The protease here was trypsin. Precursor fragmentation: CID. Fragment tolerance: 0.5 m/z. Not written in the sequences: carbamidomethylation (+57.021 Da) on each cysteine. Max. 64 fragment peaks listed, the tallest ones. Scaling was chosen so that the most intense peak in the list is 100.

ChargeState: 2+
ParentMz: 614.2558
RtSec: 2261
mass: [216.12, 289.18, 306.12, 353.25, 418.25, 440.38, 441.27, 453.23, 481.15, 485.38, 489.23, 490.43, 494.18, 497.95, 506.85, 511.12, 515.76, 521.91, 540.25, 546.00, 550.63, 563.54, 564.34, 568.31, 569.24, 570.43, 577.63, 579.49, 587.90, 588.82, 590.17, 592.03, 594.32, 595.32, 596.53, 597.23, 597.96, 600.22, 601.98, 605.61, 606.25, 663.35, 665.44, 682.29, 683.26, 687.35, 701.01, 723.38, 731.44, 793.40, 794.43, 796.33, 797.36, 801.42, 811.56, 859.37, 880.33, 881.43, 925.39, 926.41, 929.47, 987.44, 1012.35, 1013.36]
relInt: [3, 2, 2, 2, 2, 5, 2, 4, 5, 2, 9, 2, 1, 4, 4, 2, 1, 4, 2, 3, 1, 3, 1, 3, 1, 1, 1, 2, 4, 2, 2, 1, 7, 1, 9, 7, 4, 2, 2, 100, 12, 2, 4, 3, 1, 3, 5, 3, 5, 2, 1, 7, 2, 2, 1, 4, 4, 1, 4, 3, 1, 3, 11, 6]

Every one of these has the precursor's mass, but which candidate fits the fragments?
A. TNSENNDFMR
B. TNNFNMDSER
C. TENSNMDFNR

Answer: A, TNSENNDFMR. b and y ions matched to peaks: 11 for A, 4 for B and 5 for C.

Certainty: very high
Ion assignments:
- y2+, 306.12
- y3+, 453.23
- y4+, 568.31
- y5+, 682.29
- y6+, 796.33
- y7+, 925.39
- y8+, 1012.35
- y8++, 506.85
- b2+, 216.12
- prec-H2O++, 605.61
- y5+ isotope, 683.26
- y6+ isotope, 797.36
- y7+ isotope, 926.41
- y8+ isotope, 1013.36